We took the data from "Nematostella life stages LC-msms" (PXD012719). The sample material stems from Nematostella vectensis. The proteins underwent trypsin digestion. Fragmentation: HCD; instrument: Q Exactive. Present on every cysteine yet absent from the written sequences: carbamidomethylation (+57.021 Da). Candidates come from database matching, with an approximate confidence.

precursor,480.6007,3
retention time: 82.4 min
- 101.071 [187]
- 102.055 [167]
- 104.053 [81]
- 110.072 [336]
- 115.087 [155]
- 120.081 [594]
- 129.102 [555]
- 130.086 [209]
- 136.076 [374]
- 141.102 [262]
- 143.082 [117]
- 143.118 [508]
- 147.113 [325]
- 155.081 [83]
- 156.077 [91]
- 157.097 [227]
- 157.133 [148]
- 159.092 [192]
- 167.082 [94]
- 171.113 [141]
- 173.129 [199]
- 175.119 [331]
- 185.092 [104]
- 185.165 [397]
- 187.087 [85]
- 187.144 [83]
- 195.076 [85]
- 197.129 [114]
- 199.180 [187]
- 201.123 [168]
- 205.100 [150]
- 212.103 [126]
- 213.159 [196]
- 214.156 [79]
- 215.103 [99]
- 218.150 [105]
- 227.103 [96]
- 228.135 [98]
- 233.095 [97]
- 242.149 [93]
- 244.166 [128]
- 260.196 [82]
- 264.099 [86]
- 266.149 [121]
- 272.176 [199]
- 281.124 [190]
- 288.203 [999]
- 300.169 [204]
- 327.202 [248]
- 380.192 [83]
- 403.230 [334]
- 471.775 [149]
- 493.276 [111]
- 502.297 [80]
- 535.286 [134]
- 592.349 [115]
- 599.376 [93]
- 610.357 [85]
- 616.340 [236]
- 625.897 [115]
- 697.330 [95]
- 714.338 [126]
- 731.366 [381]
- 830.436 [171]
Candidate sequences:
#1 VINPSVVDNVDLR, 0.99
PTMs: none
Elemental formula: C62H106N18O21
Monoisotopic mass: 1438.7780 Da
Error: +1.6 ppm
Matched intensity: 31%
Bond coverage: 9 of 12
Residues the ladder does not order: V1-I2, P4-V6
Annotated peaks: 175.119 y1 +R, 288.203 y2 +L, 403.230 y3 +D, 502.297 y4 +V, 616.340 y5 +N, 731.366 y6 +D, 830.436 y7 +V, 213.159 b2 +VI, 327.202 b3 +N, 610.357 b6 +PSV, 714.338 y6-NH3, 493.276 b5-H2O, 592.349 b6-H2O, 185.165 a2